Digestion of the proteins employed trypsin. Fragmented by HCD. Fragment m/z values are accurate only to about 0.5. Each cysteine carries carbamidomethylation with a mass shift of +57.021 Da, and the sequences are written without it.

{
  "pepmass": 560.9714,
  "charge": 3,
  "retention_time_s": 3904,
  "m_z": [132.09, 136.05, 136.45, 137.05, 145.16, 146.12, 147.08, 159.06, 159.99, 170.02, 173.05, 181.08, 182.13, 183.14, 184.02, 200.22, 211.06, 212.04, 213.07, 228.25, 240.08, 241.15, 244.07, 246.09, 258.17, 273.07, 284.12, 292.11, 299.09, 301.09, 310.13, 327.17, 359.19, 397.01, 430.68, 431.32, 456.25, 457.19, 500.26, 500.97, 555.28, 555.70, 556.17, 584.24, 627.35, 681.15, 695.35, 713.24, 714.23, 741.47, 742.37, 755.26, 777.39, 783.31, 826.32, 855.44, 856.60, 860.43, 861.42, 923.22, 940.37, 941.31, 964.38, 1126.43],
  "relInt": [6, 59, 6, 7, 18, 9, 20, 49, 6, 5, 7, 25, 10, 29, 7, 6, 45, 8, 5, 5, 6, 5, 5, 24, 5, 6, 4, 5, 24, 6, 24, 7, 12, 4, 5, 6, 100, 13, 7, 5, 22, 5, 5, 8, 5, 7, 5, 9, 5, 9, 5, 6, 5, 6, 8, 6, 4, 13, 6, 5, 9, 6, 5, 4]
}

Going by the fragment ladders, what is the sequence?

The precursor m/z of 560.9714 at charge 3+ translates to a neutral mass of 1679.892 Da.

The y ions, taken from the C-terminus, build up from water plus a proton (19.018):
y1 147.08: +128.06 = K/Q
y2 246.09: +99.01 = V
y3 359.19: +113.10 = L/I
y4 456.25: +97.06 = P
y5 555.28: +99.03 = V
y6 741.47: +186.19 = W
y7 855.44: +113.97 = N
Final y -> MH+: 825.46 = an unassigned stretch

Reading from the N-terminal end, the b series starts at a proton (1.007):
b2 327.17: +326.16 = maybe Y + Y
b4 584.24: +257.07 = perhaps A + W, or C(+57.02) + P, or E + K/Q, or R + T (order unknown)
b5 713.24: +129.00 = E
b6 826.32: +113.08 = L/I
b7 940.37: +114.05 = N
b8 1126.43: +186.06 = W

The steps fix <gap 326.16><gap 257.07>ELNWVPLV(K/Q), where a mass stands for residues that they leave open. L stands for leucine or isoleucine, which have the same mass.

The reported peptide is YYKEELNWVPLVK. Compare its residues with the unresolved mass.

- YY: calculated 326.127, observed 326.16
- KE: calculated 257.138, observed 257.07
The peptide's calculated mass is 1679.892 Da.

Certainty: very high, 99%
Labelled peaks:
| m/z | ion |
|---|---|
| 136.05 | Y immonium |
| 147.08 | y1 |
| 159.06 | W immonium |
| 246.09 | y2 |
| 299.09 | a2 |
| 327.17 | b2 |
| 359.19 | y3 |
| 456.25 | y4 |
| 457.19 | y4 iso1 |
| 555.28 | y5 |
| 584.24 | b4 |
| 713.24 | b5 |
| 714.23 | b5 iso1 |
| 741.47 | y6 |
| 742.37 | y6 iso1 |
| 826.32 | b6 |
| 855.44 | y7 |
| 940.37 | b7 |
| 941.31 | b7 iso1 |
| 1126.43 | b8 |